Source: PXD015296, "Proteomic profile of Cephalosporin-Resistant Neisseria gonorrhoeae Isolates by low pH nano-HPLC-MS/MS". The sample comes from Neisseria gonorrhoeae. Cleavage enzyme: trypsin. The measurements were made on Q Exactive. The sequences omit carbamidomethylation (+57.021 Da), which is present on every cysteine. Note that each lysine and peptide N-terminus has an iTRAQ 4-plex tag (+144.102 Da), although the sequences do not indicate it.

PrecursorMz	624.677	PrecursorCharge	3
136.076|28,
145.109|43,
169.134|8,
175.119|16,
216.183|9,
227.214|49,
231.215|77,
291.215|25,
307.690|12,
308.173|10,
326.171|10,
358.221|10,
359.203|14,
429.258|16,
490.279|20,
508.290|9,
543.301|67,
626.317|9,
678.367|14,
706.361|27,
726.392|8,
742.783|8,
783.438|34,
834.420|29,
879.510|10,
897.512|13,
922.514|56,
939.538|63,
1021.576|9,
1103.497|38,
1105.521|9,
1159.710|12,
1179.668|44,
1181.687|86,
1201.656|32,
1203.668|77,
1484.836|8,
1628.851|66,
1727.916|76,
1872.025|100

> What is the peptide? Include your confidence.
{"VGGANYQVPVEVRPSR": "99%"}

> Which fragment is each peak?
imm. Y	136.076
tag ion	145.109
y1	175.119
a1	216.183
y5++	307.690
int PVE	326.171
b3	358.221
y3	359.203
b4	429.258
b5	543.301
a6	678.367
b6	706.361
y6-NH3	726.392
b7	834.420
y8-NH3	922.514
y8	939.538
y9-NH3	1021.576
y15	1628.851
precursor	1872.025

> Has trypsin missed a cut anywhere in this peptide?
No.

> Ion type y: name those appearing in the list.
y1, y3, y5, y8 and y15.